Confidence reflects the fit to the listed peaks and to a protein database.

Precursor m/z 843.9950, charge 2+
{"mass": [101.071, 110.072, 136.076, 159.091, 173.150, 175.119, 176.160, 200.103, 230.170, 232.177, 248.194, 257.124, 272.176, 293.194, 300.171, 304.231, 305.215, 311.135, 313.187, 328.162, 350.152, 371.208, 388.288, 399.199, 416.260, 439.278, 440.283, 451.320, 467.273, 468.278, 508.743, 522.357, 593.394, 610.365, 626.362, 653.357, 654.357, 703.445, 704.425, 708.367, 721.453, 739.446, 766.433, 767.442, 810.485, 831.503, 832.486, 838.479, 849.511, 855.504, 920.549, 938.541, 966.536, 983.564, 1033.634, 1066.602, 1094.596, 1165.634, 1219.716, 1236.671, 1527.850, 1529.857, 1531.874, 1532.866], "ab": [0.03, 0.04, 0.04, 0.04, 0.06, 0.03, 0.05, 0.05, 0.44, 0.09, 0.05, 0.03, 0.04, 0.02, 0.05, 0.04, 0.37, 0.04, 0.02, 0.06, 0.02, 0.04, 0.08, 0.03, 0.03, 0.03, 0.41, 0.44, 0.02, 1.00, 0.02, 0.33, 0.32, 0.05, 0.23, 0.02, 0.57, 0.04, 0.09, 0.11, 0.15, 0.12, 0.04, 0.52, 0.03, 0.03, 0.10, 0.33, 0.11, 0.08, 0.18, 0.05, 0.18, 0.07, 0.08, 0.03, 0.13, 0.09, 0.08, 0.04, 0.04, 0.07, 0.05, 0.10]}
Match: (+304.21)-YWLAQQAAK(+304.21) [very high]
PTMs: a TMTpro tag on the N-terminus and a TMTpro tag on K9; Chemical formula: C67[13C]14H125N15[15N]4O19; Monoisotopic mass: 1685.9750 Da; Cleavages seen: 8 of 8; From protein: Large ribosomal subunit protein bL9m (MRPL9, Q9BYD2); Taxon: Homo sapiens; Observed mass: 1685.975 Da; Order taken from the database: none
Peak annotations: 101.071 -> Imm-Q, 136.076 -> Imm-Y, 159.091 -> Imm-W, 200.103 -> internal AQ, 257.124 -> internal QQ, 272.176 -> internal WL-CO, 300.171 -> internal WL, 305.215 -> tag ion, 313.187 -> internal LAQ, 328.162 -> internal AQQ, 371.208 -> internal WLA, 399.199 -> internal AQQA, 440.283 -> a1, 451.320 -> y1, 468.278 -> b1, 522.357 -> y2, 593.394 -> y3, 610.365 -> y8^2, 626.362 -> a2, 654.357 -> b2, 703.445 -> y4-H2O, 704.425 -> y4-NH3, 721.453 -> y4, 739.446 -> a3, 767.442 -> b3, 810.485 -> a4, 832.486 -> y5-NH3, 838.479 -> b4, 849.511 -> y5, 920.549 -> y6, 938.541 -> a5, 966.536 -> b5, 1033.634 -> y7, 1066.602 -> a6, 1094.596 -> b6, 1165.634 -> b7, 1219.716 -> y8, 1236.671 -> b8

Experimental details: Sampled organism(s): Homo sapiens. The sample: strain: HepaRG. The proteins underwent trypsin digestion.